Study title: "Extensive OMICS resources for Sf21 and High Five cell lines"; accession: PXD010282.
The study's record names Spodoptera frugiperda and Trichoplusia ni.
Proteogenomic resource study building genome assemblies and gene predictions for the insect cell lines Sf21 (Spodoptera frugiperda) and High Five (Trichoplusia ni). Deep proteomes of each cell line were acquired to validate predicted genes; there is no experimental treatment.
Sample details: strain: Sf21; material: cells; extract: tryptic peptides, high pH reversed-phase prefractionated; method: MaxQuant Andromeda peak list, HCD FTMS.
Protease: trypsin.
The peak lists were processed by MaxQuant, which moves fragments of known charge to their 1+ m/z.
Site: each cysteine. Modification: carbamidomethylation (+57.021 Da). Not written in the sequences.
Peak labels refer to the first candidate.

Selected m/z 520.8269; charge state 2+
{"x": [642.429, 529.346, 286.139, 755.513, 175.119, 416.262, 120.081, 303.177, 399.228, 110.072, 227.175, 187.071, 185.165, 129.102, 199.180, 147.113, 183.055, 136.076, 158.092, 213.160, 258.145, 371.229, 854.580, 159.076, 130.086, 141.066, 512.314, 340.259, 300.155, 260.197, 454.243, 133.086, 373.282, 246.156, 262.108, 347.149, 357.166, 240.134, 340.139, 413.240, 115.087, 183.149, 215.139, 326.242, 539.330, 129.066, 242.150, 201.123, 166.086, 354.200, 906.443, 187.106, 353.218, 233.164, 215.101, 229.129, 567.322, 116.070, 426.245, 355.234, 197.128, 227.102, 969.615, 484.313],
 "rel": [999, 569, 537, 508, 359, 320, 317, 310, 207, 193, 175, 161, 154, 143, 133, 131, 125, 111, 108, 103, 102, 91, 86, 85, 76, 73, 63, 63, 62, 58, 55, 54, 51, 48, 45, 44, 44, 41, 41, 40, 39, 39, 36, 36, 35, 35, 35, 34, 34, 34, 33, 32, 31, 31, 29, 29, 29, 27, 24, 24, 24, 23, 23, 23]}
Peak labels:
175.119,y1
246.156,y2
303.177,y3
416.262,y4
529.346,y5
642.429,y6
755.513,y7
854.580,y8
969.615,y9
187.071,b2
286.139,b3
399.228,b4
158.092,y1-NH3
229.129,y2-NH3
159.076,a2
258.145,a3
371.229,a4
129.066,internal-GA
185.165,internal-VI-CO
187.106,internal-DV-CO
199.180,internal-IL-CO
213.160,internal-VI
215.101,internal-DV
227.175,internal-IL
242.150,internal-LGA
326.242,internal-VIL
340.259,internal-ILL
355.234,internal-LLGA
Sequence: ADVILLLGAR
Match confidence: secure, 99%
Other contenders: -
Molecular formula: C47H85N13O13
Precursor mass error: +0.3 ppm
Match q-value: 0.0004
Precursor neutral mass: 1039.639 Da